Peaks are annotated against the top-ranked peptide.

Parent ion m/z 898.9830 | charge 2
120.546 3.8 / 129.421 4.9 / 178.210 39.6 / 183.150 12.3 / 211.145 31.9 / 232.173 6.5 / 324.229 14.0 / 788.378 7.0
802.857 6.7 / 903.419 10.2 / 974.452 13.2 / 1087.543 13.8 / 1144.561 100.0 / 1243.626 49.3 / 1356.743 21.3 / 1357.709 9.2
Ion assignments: 1144.56 = y11, 1243.63 = y12, 211.15 = PL internal, 324.23 = PLL internal, 1087.54 = y10, 974.45 = y9, 183.15 = PL-CO internal, 903.42 = y8, 788.38 = y7
First choice: MVPLLVGLADDNSPLSR
Estimated confidence: 0.90
Elemental formula: C78H133N21O25S | Theoretical neutral mass: 1795.9502 Da | Precursor error: +0.7 ppm | Matched intensity: 73% | Bond coverage: 6 of 16 | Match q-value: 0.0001 | Protein match: Dynein assembly factor 5, axonemal (LOC113492175, A0A7E5VAM4) | Protein positions: 707-723 | Order not fixed by the main ion series: M1-L5, D11-R17

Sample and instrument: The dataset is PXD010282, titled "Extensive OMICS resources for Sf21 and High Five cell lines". Organisms in this study: Spodoptera frugiperda and Trichoplusia ni. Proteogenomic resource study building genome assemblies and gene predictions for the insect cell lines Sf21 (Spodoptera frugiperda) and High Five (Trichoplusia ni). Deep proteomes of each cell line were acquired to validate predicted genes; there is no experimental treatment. The protease used was trypsin. Charge deconvolution was applied to those fragments whose charge was readable.